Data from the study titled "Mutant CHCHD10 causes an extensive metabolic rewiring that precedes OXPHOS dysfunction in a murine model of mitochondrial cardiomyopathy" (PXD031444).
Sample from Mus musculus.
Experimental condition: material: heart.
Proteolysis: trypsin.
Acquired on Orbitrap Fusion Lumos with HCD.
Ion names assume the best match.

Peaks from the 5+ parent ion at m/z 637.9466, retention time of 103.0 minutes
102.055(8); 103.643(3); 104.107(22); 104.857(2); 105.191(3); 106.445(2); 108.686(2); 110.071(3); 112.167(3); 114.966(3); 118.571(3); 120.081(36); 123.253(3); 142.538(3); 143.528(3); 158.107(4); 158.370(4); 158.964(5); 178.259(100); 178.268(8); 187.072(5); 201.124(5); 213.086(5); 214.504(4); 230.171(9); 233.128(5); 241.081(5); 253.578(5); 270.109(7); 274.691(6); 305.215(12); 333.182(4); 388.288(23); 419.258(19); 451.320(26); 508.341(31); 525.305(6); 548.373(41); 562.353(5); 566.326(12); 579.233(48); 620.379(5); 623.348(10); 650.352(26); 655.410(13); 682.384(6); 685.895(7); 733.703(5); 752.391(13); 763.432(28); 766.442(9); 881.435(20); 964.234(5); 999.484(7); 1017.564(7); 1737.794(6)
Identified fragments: imm. E = 102.055, imm. F = 120.081, intact tag = 305.215, b1 = 419.258, y1 = 451.320, y2 = 508.341, b2 = 566.326, b3 = 623.348, y3 = 655.410, b4 = 752.391, y4-NH3 = 766.442, b5 = 881.435, y6 = 1017.564
ID: [TMTpro]-NFGEEVDDGNLK[TMTpro]ELFSQFGK[TMTpro]
P(correct): 0.90
Modifications: a TMTpro tag on the N-terminus, a TMTpro tag on K12 and a TMTpro tag on K20; Mass error: +3.3 ppm; Matched intensity: 32%; Protein: Polyadenylate-binding protein (Pabpc4, Q6PHQ9); Position in protein: 197-216; Neutral mass: 3184.697 Da; Residues the ladder does not order: V6-L14, F15-Q17